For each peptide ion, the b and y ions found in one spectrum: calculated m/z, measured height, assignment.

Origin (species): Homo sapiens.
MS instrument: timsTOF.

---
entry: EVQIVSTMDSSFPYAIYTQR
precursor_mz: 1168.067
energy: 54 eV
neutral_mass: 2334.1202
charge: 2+
mz: [357.177,470.261,567.289,656.361,1011.526]
intensity: [100,59,68,24,32]
annotation: ["b3","b4","y4","b6","y8"]

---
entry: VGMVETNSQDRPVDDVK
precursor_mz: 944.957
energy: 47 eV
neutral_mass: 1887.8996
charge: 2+
mz: [246.181,361.208,617.296,672.356,731.339,943.484,1272.618,1502.708]
intensity: [10,24,67,22,100,66,21,32]
annotation: ["y2","y3","b6","y6","b7","y8","y11","y13"]

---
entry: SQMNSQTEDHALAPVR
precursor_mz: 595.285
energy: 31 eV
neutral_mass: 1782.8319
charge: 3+
mz: [347.138,371.240,382.232,439.746,442.277,504.267,555.361,626.398,662.336,676.272,719.358,763.457,784.878,878.484,1007.527,1108.575,1323.665]
intensity: [43,35,35,15,23,48,30,25,52,52,100,49,83,7,31,26,17]
annotation: ["b3","y3","y7^2+","y8^2+","y4","y9^2+","y5","y6","y12^2+","b6","y13^2+","y7","y14^2+","y8","y9","y10","y12"]

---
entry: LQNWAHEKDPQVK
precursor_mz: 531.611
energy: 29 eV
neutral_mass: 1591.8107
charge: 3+
mz: [242.150,374.240,471.293,490.762,586.320,619.320,676.341,714.414,740.371,980.516]
intensity: [65,12,66,67,31,63,55,20,100,40]
annotation: ["b2","y3","y4","y8^2+","y5","y10^2+","y11^2+","y6","y12^2+","y8"]

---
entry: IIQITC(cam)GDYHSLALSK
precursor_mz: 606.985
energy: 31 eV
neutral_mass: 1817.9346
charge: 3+
mz: [347.229,355.234,618.382,625.795,676.319,732.861,755.441,918.504,1033.531,1090.553]
intensity: [99,55,52,77,44,100,36,51,17,38]
annotation: ["y3","b3","y6","y11^2+","y12^2+","y13^2+","y7","y8","y9","y10"]

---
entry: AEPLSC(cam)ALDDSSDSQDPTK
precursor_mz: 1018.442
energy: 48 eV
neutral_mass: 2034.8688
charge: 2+
mz: [345.213,411.224,658.286,675.331,729.324,842.408,957.435,1307.560]
intensity: [33,36,79,70,92,100,95,59]
annotation: ["y3","b4","b6","y6","b7","b8","b9","y12"]

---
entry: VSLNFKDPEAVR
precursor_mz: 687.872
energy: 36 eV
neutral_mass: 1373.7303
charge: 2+
mz: [345.224,561.303,571.320,686.347,804.425,814.442,961.510,1075.553,1188.637]
intensity: [62,60,56,66,100,45,17,9,66]
annotation: ["y3","b5","y5","y6","b7","y7","y8","y9","y10"]

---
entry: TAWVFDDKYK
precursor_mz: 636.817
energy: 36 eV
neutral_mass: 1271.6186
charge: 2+
mz: [310.176,359.171,438.271,458.240,553.298,605.308,668.325,720.335,815.393,914.462,1100.541]
intensity: [28,22,58,25,15,17,23,11,100,31,53]
annotation: ["y2","b3","y3","b4","y4","b5","y5","b6","y6","y7","y8"]